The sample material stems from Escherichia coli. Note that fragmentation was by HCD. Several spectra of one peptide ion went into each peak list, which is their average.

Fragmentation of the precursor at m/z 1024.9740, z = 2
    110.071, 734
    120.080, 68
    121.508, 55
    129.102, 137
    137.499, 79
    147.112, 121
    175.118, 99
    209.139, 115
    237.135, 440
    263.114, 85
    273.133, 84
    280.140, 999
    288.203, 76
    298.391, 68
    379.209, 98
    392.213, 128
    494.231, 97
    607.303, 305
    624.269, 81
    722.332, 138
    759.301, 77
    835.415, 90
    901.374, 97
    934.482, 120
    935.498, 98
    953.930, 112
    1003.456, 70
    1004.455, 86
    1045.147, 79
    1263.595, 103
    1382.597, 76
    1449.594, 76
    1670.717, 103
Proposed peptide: (carb)-VHVDEYDVDVIDSQSASK [99%]
Mods: carbamylation on the N-terminus | Formula: C86H133N23O35 | Taxon: Escherichia coli
Fragment matches: 280.14 [b2], 110.07 [immonium H], 237.14 [internal HV], 607.30 [y6], 722.33 [y7], 129.10 [y1-H2O], 392.21 [y4], 147.11 [y1], 934.48 [y9], 209.14 [internal HV-CO], 953.93 [y17++], 1263.60 [y12], 1670.72 [y15], 935.50 [y9 isotope], 379.21 [b3], 901.37 [b7], 494.23 [b4], 835.42 [y8]